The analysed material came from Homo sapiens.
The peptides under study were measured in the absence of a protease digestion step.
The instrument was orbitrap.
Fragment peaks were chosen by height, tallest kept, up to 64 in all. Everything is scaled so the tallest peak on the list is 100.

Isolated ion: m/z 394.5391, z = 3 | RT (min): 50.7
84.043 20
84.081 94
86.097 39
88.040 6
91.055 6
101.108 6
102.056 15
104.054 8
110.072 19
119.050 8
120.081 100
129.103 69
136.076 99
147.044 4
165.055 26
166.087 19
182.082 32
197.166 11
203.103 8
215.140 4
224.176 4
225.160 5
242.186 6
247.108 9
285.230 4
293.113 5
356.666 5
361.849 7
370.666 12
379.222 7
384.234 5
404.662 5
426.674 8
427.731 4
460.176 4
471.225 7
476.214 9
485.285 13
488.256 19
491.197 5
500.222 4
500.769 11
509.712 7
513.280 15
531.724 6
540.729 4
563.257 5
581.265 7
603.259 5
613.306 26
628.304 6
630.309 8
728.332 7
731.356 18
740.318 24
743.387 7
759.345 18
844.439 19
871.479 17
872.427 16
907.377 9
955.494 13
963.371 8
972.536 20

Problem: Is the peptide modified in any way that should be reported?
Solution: Modifications to report: none.

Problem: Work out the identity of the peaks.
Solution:
84.081,immonium K-NH3
86.097,immonium L/I
88.040,immonium D
101.108,a1
102.056,immonium E
104.054,immonium M
136.076,immonium Y
182.082,y1
224.176,b2-H2O
225.160,b2-NH3
242.186,b2
293.113,y2-H2O
379.222,b6++
384.234,internal-LRN
427.731,b7-NH3++
471.225,b4-NH3
488.256,b4
500.769,b8++
513.280,internal-LRNE
563.257,y4-H2O
581.265,y4
871.479,b7

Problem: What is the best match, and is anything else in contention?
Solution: KLMDLRNEY
Reliability: near certain, 99%
Close rivals: none

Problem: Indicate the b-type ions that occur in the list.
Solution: b2, b4, b6, b7 and b8.

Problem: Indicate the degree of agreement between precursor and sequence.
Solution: theoretical_mz=394.5376; error=+3.7 ppm.